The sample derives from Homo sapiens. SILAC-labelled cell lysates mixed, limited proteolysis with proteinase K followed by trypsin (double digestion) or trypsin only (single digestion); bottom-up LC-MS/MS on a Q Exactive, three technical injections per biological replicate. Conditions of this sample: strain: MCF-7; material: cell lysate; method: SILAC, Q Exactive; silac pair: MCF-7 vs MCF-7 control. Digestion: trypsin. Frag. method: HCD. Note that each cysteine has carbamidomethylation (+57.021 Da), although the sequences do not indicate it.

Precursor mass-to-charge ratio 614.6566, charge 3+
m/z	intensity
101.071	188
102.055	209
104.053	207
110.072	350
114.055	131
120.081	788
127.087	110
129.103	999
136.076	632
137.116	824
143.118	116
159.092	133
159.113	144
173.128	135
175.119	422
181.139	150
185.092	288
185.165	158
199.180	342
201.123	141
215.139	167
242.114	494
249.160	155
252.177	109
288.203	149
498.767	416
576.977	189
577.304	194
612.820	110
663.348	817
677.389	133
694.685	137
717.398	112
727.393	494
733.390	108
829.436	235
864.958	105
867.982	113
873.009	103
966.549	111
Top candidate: (+42.01)-AAGFKTVEPLEYYRR 0.99
Molecular formula: C85H128N22O24
Monoisotopic mass: 1840.9472 Da
Precursor mass error: +0.4 ppm
Bonds covered: 9 of 14
Peak assignments:
102.055 → immonium E
114.055 → b1
120.081 → immonium F
136.076 → immonium Y
173.128 → int TV-CO
175.119 → y1
185.092 → b2
201.123 → int TV
242.114 → b3
498.767 → y7(2+)
576.977 → y14(3+)
612.820 → y9(2+)
663.348 → y10(2+)
717.398 → b7
727.393 → y11(2+)
829.436 → y13(2+)
864.958 → y14(2+)